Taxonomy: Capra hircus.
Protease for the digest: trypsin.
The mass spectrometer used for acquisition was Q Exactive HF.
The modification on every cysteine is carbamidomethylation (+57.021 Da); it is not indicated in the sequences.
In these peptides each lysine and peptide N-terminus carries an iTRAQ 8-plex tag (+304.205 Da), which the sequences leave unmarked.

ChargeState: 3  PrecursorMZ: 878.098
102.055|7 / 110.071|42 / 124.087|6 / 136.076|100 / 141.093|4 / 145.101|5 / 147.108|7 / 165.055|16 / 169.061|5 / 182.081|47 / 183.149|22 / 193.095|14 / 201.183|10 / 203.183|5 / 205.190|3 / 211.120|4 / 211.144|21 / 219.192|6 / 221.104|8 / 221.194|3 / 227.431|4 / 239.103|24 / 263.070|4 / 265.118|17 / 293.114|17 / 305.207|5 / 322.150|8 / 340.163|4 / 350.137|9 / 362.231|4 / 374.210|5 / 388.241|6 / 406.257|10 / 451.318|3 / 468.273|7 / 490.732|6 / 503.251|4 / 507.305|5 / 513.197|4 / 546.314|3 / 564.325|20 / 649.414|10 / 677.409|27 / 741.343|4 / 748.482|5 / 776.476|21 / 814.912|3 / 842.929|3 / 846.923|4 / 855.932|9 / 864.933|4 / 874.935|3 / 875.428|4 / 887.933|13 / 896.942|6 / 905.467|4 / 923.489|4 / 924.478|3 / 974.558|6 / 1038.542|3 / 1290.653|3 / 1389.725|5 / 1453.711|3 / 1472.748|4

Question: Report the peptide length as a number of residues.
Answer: Length: 22 residues.

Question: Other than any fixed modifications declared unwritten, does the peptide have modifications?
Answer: Yes, the peptide bears oxidation on M6.

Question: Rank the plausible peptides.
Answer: TTGIVM[Oxidation]DSGDGVTHTVPIYEGY (99%)

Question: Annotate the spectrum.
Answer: 182.081 [y1 +Y], 239.103 [y2 +G], 741.343 [y6], 406.257 [b1 +T], 507.305 [b2 +T], 564.325 [b3 +G], 677.409 [b4 +I], 776.476 [b5 +V], 1038.542 [b7 +M[Oxidation]D], 1453.711 [b12], 896.942 [b15²⁺ +THT], 350.137 [y3-H2O], 513.197 [y4-H2O], 546.314 [b3-H2O], 1290.653 [b11-CH4SO], 887.933 [b15-H2O²⁺], 649.414 [a4], 748.482 [a5], 183.149 [PI-CO internal], 211.144 [PI internal], 263.070 [M[Oxidation]D internal], 265.118 [YE-CO internal], 293.114 [YE internal], 322.150 [THT-H2O internal], 340.163 [THT internal], 503.251 [PIYE internal], 102.055 [imm. E], 110.071 [imm. H], 136.076 [imm. Y]

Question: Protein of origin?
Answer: Actin, cytoplasmic 1 (A0A8C2RH87), residues 148 to 169; the same sequence is also encoded elsewhere (other genes: 8).